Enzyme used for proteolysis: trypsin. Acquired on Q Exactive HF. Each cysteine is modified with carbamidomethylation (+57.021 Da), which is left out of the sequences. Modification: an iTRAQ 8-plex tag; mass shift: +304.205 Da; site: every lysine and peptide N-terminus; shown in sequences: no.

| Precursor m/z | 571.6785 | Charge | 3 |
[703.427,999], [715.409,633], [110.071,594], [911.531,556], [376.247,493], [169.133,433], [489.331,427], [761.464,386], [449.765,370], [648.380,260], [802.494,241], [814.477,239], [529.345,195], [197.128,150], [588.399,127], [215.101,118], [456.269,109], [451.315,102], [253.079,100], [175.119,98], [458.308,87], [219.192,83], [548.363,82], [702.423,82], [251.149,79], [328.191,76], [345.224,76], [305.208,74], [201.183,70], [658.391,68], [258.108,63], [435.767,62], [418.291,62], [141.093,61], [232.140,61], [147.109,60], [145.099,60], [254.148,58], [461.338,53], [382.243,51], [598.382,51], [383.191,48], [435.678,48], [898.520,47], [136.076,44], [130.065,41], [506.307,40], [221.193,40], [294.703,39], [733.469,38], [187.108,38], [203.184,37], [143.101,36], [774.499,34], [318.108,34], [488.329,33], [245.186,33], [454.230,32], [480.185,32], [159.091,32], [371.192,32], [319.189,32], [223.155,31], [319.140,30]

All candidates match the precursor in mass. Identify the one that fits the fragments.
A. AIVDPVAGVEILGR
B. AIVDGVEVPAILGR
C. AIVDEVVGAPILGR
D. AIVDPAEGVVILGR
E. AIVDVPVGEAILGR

Choice E, AIVDVPVGEAILGR.

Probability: 99%
Assignments: 175.12 is y1, 232.14 is y2, 345.22 is y3, 458.31 is y4, 529.35 is y5, 658.39 is y6, 715.41 is y7, 814.48 is y8, 911.53 is y9, 456.27 is y9^2, 376.25 is b1, 489.33 is b2, 588.40 is b3, 703.43 is b4, 802.49 is b5, 461.34 is a2, 774.50 is a5, 169.13 is internal VP-CO, 187.11 is internal VD-CO, 197.13 is internal VP, 215.10 is internal VD, 254.15 is internal PVG, 258.11 is internal GEA, 371.19 is internal GEAI, 383.19 is internal PVGE, 454.23 is internal PVGEA